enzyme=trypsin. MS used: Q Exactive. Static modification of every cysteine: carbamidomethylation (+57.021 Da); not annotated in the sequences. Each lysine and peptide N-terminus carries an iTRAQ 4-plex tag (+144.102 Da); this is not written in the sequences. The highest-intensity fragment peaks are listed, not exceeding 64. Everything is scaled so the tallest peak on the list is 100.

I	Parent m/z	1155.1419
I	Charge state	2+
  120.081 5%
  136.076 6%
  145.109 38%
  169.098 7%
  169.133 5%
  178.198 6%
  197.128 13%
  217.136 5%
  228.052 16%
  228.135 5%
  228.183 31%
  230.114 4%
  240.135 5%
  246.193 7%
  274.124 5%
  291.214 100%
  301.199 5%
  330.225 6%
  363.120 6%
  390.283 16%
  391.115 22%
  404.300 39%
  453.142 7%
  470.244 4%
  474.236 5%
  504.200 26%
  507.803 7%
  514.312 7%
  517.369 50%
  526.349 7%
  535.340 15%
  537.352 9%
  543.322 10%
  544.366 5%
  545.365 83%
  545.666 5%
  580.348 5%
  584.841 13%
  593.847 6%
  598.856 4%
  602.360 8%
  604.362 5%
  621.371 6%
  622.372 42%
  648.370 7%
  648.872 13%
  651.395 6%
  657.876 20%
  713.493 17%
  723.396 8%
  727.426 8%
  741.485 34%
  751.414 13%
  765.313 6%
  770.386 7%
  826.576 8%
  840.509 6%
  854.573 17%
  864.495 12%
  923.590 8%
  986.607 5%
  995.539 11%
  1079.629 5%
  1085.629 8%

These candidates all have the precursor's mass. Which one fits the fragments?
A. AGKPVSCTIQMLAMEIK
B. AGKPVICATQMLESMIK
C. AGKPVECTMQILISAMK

The peptide is AGKPVICATQMLESMIK (B).

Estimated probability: 99%
Labelled peaks: 291.214 y1; 404.300 y2; 535.340 y3; 622.372 y4; 751.414 y5; 864.495 y6; 995.539 y7; 545.365 b3; 741.485 b5; 854.573 b6; 1085.629 b8; 543.322 b8 2+; 593.847 b9 2+; 657.876 b10 2+; 723.396 b11 2+; 604.362 y4-H2O; 584.841 b9-H2O 2+; 648.872 b10-H2O 2+; 517.369 a3; 713.493 a5; 826.576 a6; 169.133 internal PV-CO; 197.128 internal PV; 230.114 internal TQ; 274.124 internal IC; 330.225 internal GK; 470.244 internal PVIC; 474.236 internal TQML; 526.349 internal GKPV; 145.109 whole tag